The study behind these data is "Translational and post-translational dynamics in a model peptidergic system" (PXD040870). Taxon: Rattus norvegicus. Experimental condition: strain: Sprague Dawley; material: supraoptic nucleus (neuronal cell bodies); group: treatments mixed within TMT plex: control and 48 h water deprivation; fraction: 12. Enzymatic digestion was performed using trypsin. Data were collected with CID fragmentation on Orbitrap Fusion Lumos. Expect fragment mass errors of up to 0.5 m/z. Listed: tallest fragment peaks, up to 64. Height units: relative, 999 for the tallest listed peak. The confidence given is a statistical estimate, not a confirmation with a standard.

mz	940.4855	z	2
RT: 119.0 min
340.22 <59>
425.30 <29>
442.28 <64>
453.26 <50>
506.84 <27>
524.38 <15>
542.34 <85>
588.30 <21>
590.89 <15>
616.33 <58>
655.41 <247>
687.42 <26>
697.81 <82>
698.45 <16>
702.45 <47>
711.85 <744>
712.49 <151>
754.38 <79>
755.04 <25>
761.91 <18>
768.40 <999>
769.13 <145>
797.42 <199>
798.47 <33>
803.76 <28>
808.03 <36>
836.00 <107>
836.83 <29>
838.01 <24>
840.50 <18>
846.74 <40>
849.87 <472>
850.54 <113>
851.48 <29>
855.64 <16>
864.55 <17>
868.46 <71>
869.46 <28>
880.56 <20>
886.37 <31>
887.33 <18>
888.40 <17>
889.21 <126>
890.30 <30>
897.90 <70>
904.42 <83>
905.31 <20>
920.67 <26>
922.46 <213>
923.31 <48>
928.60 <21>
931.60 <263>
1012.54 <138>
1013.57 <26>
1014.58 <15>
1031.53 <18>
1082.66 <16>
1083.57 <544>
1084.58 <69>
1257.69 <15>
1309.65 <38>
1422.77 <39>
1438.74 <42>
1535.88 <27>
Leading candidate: (tmtpro)-HPYFYAPELLYY
Confidence: very high, 99%
PTMs: a TMTpro tag on the N-terminus | Elemental formula: C89[13C]7H127N15[15N]2O22 | Monoisotopic mass: 1878.9517 Da | Explained intensity: 67% | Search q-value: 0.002
Assigned peaks:
442.28  b1
542.34  b6^2+
655.41  b8^2+
702.45  b3
711.85  b9^2+
768.40  b10^2+
797.42  y6
798.47  y6 M+1
849.87  b11^2+
868.46  y7
869.46  y7 M+1
931.60  precursor-H2O^2+
1012.54  b5
1083.57  b6
1084.58  b6 M+1
1309.65  b8
1422.77  b9
1438.74  y11
1535.88  b10